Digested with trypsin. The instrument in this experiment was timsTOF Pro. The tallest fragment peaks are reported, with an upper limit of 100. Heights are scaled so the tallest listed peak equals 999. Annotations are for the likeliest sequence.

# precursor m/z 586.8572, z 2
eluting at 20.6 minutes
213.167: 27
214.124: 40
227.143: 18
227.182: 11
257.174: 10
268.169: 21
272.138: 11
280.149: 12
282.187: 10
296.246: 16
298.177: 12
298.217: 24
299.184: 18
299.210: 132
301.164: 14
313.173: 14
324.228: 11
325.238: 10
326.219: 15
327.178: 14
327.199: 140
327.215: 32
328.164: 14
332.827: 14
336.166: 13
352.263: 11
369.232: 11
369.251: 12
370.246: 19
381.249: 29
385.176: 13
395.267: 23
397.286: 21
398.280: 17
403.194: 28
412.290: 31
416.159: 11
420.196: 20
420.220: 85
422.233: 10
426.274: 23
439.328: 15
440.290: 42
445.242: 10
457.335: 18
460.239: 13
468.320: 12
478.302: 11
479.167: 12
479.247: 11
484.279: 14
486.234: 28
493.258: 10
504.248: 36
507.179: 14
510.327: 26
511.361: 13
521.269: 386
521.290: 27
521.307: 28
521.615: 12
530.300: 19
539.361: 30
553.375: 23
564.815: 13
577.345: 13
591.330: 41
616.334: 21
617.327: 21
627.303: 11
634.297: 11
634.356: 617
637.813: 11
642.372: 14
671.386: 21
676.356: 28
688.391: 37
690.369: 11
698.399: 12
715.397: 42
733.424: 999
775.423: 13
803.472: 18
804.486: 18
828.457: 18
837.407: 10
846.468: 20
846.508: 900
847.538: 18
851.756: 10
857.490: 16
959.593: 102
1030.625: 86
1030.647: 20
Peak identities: y4 420.220, y5 +T 521.269, y6 +I 634.356, y7 +V 733.424, y8 +I 846.508, y9 +I 959.593, y10 +A 1030.625, b4 327.199, b5 +I 440.290, b6 +V 539.361, y3-H2O 301.164, y4-NH3 403.194, y5-NH3 504.248, y6-H2O 616.334, y6-NH3 617.327, a4 299.210, a5 412.290, a6 511.361, internal AAII 369.251, internal IIVI 439.328
Candidate: AAAIIVITTSGR, confident
Elemental formula: C51H93N15O16; Mass error: +6.3 ppm; Explained intensity: 74%; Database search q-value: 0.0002; Precursor neutral mass: 1171.700 Da; Stretches of unproven order: T9-R12